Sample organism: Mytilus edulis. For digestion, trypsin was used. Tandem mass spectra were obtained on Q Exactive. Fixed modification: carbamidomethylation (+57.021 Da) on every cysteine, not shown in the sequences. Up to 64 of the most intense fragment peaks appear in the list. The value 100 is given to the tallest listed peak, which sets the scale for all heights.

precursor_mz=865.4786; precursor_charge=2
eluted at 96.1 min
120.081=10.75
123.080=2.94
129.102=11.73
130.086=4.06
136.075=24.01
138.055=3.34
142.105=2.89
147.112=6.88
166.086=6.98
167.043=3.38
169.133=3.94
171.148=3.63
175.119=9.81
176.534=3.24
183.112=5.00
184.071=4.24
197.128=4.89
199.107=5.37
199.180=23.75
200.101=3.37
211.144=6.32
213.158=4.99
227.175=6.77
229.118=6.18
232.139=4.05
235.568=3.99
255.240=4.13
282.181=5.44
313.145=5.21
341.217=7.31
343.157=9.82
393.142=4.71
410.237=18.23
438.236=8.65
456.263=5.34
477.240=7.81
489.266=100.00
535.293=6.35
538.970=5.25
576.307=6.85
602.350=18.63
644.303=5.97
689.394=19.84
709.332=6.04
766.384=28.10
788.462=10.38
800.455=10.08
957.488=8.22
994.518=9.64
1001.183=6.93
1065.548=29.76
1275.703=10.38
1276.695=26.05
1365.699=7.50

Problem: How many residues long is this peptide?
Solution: Its length is 16 residues.

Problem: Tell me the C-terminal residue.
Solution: Lysine (K)

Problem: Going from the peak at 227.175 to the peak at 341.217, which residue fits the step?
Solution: Observed difference: 114.042. Matching residue: asparagine (N). Residue mass: 114.043.

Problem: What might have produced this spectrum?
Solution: LLNNPLAQTYLPGSTK
ID confidence: 0.99
Could also be: none

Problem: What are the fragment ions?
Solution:
y1-H2O	129.10
y1-NH3	130.09
Y immonium	136.08
y1	147.11
a2	199.18
internal-AQ	200.10
internal-PL	211.14
b2	227.18
internal-PLA	282.18
b3	341.22
internal-PGST	343.16
internal-PLAQ	410.24
b4-NH3	438.24
y5	489.27
y6	602.35
y9	994.52
y10	1065.55

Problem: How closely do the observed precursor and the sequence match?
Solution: m/z (calc) = 865.4778; error = +0.9 ppm.